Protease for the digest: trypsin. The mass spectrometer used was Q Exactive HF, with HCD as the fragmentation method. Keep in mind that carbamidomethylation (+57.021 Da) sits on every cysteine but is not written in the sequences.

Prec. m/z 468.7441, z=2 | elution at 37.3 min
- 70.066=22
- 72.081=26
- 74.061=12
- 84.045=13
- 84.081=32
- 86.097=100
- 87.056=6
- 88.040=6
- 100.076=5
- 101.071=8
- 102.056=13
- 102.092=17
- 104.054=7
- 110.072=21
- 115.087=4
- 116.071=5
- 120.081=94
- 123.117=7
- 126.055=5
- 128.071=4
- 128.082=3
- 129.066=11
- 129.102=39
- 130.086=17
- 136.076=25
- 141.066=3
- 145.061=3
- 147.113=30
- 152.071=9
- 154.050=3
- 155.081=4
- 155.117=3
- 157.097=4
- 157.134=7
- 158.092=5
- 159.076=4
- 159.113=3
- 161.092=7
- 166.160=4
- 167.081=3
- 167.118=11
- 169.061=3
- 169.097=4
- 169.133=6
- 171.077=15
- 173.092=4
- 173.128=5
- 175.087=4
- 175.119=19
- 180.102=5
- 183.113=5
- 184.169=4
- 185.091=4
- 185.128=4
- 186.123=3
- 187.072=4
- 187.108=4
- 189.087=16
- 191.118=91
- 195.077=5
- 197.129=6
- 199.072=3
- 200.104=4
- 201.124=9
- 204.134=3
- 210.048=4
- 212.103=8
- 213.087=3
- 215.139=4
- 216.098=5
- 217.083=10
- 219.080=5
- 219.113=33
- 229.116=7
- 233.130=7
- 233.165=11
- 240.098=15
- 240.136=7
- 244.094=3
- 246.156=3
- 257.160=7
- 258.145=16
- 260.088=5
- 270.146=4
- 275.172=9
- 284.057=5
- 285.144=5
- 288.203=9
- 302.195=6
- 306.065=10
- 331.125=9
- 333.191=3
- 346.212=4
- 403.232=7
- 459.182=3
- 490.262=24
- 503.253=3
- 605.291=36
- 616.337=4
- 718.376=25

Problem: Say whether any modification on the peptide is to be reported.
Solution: No, nothing to report.

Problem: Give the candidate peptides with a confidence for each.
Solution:
1. AFIDSGAQK (prob. 99%)

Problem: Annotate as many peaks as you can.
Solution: 147.113 -> y1+, 275.172 -> y2+, 346.212 -> y3+, 403.232 -> y4+, 490.262 -> y5+, 605.291 -> y6+, 718.376 -> y7+, 219.113 -> b2+, 129.102 -> y1-H2O+, 130.086 -> y1-NH3+, 257.160 -> y2-H2O+, 258.145 -> y2-NH3+, 191.118 -> a2+, 129.066 -> int GA, 145.061 -> int SG, 200.104 -> int AQ, 216.098 -> int SGA, 260.088 -> int DSG, 331.125 -> int DSGA, 84.045 -> Q-NH3 immonium, 84.081 -> K-NH3 immonium, 86.097 -> L/I immonium, 88.040 -> D immonium, 101.071 -> Q immonium, 120.081 -> F immonium

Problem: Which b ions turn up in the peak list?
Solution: b2.

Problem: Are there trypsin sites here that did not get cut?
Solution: Missed sites: 0.

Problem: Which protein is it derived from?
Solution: Protein DDI1 homolog 1 (ddi-1, Q17569, Caenorhabditis elegans), residues 258 to 266.